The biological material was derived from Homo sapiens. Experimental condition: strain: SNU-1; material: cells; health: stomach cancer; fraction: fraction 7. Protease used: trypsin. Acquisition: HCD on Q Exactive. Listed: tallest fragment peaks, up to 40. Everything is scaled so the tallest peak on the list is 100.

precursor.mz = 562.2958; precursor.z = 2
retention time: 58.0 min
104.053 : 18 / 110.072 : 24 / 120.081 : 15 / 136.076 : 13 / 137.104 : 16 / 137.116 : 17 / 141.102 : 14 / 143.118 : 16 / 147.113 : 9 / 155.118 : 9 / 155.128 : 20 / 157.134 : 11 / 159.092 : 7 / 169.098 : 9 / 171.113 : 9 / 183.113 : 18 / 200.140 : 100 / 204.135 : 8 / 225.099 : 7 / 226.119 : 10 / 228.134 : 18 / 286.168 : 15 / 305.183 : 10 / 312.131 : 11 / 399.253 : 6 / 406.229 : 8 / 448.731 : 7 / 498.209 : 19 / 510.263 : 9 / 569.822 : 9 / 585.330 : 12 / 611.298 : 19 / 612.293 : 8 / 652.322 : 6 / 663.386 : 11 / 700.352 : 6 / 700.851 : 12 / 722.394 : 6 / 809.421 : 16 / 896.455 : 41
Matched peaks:
- 104.053: imm M
- 110.072: imm H
- 137.116: y1-18
- 155.128: y1
- 159.092: imm W
- 200.140: a2
- 225.099: SH internal
- 228.134: b2
- 286.168: y2
- 312.131: SSH internal
- 399.253: y3
- 448.731: y7^2
- 498.209: SSHW internal
- 585.330: y4
- 722.394: y5
- 809.421: y6
- 896.455: y7
Top candidate: NLSSHWLMK[Label:13C(6)15N(2)] (confidence 99%)
Formula: C44[13C]6H78N12[15N]2O13S; From protein: Thymocyte nuclear protein 1 (THYN1, Q9P016); Order not shown by the fragments: N1-L2